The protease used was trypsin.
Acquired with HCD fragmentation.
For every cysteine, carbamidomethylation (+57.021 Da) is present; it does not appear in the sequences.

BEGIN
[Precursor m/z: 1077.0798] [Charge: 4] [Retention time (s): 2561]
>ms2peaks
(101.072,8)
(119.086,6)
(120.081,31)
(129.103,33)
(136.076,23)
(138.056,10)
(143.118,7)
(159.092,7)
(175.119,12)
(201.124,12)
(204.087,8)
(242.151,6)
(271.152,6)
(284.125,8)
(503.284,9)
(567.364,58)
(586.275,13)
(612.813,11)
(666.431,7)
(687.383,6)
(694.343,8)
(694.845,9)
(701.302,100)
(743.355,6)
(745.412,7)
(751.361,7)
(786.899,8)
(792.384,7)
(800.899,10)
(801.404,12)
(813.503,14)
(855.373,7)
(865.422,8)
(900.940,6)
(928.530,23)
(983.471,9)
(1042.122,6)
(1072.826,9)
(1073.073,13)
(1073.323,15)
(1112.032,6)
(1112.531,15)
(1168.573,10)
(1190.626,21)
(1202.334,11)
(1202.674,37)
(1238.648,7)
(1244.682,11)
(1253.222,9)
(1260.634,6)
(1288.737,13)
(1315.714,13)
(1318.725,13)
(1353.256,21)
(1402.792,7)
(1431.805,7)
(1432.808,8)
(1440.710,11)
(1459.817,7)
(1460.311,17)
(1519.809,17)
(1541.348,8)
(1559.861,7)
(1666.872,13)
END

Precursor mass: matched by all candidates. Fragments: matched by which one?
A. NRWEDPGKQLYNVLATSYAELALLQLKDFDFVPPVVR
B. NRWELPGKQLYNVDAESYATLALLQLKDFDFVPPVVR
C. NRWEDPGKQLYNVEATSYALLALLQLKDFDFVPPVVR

Option C: NRWEDPGKQLYNVEATSYALLALLQLKDFDFVPPVVR.

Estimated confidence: high, 99%
Peak identities: [(701.302, "b5"), (567.364, "y5"), (1202.674, "y32(3+) 13C"), (120.081, "F immonium"), (136.076, "Y immonium"), (928.530, "y8"), (1190.626, "y10"), (1353.256, "y24(2+)"), (1460.311, "y26(2+) 13C"), (1073.323, "prec-NH3(4+) 13C2"), (1112.531, "b19(2+) 13C"), (813.503, "y7"), (1288.737, "y23(2+)"), (1073.073, "prec-NH3(4+) 13C"), (1318.725, "y11"), (586.275, "b4"), (175.119, "y1"), (801.404, "b13(2+) 13C"), (612.813, "b10(2+)"), (1202.334, "y32(3+)"), (800.899, "b13(2+)"), (1168.573, "b20(2+)"), (1253.222, "y22(2+)"), (1072.826, "prec-NH3(4+)"), (983.471, "b8"), (694.845, "b11(2+) 13C"), (865.422, "b14(2+)"), (1432.808, "y12 13C"), (1541.348, "y27(2+)"), (101.072, "Q immonium"), (694.343, "b11(2+)"), (1459.817, "y26(2+)"), (1431.805, "y12"), (1402.792, "y25(2+)"), (751.361, "b12(2+)"), (792.384, "b13-NH3(2+)"), (855.373, "b7"), (159.092, "W immonium"), (1559.861, "y13"), (666.431, "y6"), (1112.032, "b19(2+)"), (687.383, "internal-PGKQLY"), (900.940, "b15(2+)"), (1260.634, "b22(2+)"), (271.152, "b2"), (242.151, "internal-QL"), (1042.122, "y18(2+)")]